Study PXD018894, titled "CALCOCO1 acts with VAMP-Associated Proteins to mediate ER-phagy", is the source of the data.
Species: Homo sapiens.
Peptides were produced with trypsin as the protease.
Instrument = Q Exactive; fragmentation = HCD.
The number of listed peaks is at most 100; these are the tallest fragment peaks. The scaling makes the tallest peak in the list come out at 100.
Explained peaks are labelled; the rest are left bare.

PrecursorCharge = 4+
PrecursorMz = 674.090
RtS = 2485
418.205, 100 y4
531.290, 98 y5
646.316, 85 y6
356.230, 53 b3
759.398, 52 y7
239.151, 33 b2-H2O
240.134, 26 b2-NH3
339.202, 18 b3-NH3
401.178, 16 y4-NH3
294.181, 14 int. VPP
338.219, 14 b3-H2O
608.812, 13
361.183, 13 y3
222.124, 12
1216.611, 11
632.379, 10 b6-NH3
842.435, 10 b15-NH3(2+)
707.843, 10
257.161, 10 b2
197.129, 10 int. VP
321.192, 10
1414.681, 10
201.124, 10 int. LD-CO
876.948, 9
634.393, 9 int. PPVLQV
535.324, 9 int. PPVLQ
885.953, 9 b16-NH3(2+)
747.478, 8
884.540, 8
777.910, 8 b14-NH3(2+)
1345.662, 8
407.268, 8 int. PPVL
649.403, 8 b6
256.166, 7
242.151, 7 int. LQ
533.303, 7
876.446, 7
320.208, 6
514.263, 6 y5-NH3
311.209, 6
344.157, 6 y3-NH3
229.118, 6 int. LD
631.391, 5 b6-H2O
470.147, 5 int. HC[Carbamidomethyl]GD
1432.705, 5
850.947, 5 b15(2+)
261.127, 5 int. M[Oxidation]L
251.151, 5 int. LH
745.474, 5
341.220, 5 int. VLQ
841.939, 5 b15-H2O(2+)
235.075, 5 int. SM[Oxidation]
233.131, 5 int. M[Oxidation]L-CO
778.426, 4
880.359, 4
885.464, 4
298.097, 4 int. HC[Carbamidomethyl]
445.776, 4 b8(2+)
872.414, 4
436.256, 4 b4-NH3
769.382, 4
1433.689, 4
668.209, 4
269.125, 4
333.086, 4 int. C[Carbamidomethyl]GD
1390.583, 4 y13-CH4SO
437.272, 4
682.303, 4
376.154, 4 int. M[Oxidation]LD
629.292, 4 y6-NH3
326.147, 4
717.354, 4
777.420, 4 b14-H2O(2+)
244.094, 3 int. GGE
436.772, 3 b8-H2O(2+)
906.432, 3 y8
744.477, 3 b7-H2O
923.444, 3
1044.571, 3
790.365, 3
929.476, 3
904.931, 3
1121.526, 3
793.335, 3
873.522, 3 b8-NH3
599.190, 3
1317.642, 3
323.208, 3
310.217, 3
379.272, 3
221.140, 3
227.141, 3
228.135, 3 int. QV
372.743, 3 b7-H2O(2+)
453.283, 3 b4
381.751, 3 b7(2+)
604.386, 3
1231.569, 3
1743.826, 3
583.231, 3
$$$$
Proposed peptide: QKVPPVLQVLHC[Carbamidomethyl]GDESM[Oxidation]LDIGGER - near certain
PTMs: carbamidomethylation on C12 and oxidation on M17; Backbone bonds with an ion: 13 of 23; Taxon: Homo sapiens